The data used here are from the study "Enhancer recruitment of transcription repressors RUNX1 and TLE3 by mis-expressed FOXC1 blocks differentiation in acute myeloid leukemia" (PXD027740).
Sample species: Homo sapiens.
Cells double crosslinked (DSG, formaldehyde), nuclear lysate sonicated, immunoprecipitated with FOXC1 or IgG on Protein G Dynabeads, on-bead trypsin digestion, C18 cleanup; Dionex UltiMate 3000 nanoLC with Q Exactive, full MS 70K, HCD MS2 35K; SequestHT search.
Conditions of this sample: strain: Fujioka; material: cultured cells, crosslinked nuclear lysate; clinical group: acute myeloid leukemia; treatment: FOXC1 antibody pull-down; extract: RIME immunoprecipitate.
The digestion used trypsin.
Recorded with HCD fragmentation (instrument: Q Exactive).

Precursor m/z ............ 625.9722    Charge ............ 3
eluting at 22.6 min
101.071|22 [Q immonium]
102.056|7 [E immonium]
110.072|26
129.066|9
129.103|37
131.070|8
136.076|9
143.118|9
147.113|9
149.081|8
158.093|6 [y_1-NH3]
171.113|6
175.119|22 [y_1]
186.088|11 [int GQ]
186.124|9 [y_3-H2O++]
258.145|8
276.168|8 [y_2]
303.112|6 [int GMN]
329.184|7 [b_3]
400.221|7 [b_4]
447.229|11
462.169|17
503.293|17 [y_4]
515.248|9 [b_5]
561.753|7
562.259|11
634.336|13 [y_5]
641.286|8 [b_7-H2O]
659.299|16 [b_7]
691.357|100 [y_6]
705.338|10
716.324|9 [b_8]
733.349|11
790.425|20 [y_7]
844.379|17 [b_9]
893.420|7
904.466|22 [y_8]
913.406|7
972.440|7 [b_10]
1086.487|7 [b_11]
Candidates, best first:
1. KAEADGSGQQNVGMNLTR (prob. 99%)
Modifications: none
Elemental formula: C74H126N26O29S
Monoisotopic mass: 1874.8905 Da
Share of listed intensity explained: 63%
Backbone bonds with an ion: 13 of 17
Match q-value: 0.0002
From protein: Polyhomeotic-like protein 1 (PHC1, P78364)
Protein's organism: Homo sapiens
Precursor neutral mass: 1874.895 Da
Order not shown by the fragments: K1-E3, G6-S7, N15-L16